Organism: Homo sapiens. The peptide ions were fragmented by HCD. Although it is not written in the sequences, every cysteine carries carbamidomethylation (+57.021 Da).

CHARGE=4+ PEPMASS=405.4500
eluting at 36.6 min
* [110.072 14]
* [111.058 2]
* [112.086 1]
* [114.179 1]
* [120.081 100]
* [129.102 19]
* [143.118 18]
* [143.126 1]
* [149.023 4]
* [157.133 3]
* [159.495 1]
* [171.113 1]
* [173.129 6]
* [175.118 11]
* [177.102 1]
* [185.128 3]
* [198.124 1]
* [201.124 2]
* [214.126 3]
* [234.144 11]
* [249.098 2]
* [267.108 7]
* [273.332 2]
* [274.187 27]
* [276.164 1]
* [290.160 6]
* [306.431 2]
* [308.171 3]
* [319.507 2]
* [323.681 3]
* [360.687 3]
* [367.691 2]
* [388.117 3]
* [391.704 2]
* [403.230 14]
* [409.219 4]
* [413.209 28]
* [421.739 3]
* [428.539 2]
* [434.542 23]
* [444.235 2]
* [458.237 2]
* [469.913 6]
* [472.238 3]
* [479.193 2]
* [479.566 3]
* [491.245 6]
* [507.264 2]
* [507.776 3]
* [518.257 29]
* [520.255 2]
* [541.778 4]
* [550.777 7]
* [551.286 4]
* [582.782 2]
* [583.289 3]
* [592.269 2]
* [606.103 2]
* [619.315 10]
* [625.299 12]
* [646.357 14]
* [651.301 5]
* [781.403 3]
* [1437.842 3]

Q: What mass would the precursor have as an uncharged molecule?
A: That works out to 1617.771 Da: (m/z − 1.00728) × 4.

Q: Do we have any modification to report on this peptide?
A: Yes. Mods: oxidation on M7.

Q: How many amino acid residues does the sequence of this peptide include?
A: It contains 13 residues.

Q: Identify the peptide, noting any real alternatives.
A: FGIHEEM[+15.9949]LKDEVR (confidence 90%)

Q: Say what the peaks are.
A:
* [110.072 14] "Imm-H"
* [111.058 2] "none"
* [112.086 1] "Imm-R-NH3"
* [114.179 1] "none"
* [120.081 100] "Imm-F"
* [129.102 19] "none"
* [143.118 18] "int. GI-CO"
* [143.126 1] "none"
* [149.023 4] "none"
* [157.133 3] "none"
* [159.495 1] "none"
* [171.113 1] "int. GI"
* [173.129 6] "none"
* [175.118 11] "y1"
* [177.102 1] "a2"
* [185.128 3] "none"
* [198.124 1] "none"
* [201.124 2] "none"
* [214.126 3] "none"
* [234.144 11] "none"
* [249.098 2] "int. HE-H2O"
* [267.108 7] "int. HE"
* [273.332 2] "none"
* [274.187 27] "y2"
* [276.164 1] "none"
* [290.160 6] "none"
* [306.431 2] "none"
* [308.171 3] "int. GIH"
* [319.507 2] "none"
* [323.681 3] "y5^2"
* [360.687 3] "none"
* [367.691 2] "none"
* [388.117 3] "none"
* [391.704 2] "none"
* [403.230 14] "y3"
* [409.219 4] "none"
* [413.209 28] "none"
* [421.739 3] "none"
* [428.539 2] "none"
* [434.542 23] "y10^3"
* [444.235 2] "none"
* [458.237 2] "none"
* [469.913 6] "none"
* [472.238 3] "y11^3"
* [479.193 2] "none"
* [479.566 3] "none"
* [491.245 6] "y12^3"
* [507.264 2] "none"
* [507.776 3] "none"
* [518.257 29] "y4"
* [520.255 2] "none"
* [541.778 4] "none"
* [550.777 7] "none"
* [551.286 4] "none"
* [582.782 2] "y9^2"
* [583.289 3] "none"
* [592.269 2] "none"
* [606.103 2] "none"
* [619.315 10] "none"
* [625.299 12] "none"
* [646.357 14] "y5"
* [651.301 5] "none"
* [781.403 3] "none"
* [1437.842 3] "none"

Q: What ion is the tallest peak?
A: m/z 120.081 represents Imm-F, namely the immonium ion of phenylalanine.

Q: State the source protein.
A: Protein arginine N-methyltransferase 1 (PRMT1, Q99873), residues 60 to 72 (not unique: other genes encoding it, 1).